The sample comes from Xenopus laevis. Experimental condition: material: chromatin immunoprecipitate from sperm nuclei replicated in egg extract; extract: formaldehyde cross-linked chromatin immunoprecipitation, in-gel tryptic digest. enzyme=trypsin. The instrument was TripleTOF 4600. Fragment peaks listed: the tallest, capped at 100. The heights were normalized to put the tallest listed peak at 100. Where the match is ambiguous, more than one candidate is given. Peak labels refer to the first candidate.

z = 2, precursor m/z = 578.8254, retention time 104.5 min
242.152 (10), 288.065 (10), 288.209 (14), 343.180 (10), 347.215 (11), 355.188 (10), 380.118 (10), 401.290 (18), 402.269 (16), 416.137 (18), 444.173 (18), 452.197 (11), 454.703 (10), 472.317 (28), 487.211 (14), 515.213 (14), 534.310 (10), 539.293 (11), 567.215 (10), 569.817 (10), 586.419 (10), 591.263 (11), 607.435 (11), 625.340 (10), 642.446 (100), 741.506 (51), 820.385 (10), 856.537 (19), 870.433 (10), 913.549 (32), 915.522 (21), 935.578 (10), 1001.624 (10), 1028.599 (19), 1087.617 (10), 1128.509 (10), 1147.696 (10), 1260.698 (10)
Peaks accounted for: 288.209 y2, 401.290 y3, 472.317 y4, 642.446 y6, 741.506 y7, 856.537 y8, 913.549 y9, 1028.599 y10, 416.137 b5, 515.213 b6, 569.817 precursor-H2O^2, 242.152 int(GLA)
ID: AGDGDVGLALLR
Reliability: 99%
Modifications: none; Chemical formula: C49H85N15O17; Precursor error: +9.9 ppm; Share of listed intensity explained: 54%; Bond coverage: 8 of 11; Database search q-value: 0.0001; Protein: Iron-sulfur cluster assembly factor IBA57, mitochondrial (iba57.S, A0A1L8FQC7); Protein's organism: Xenopus laevis; Order taken from the database: A1-G2, G7-L8, L11-R12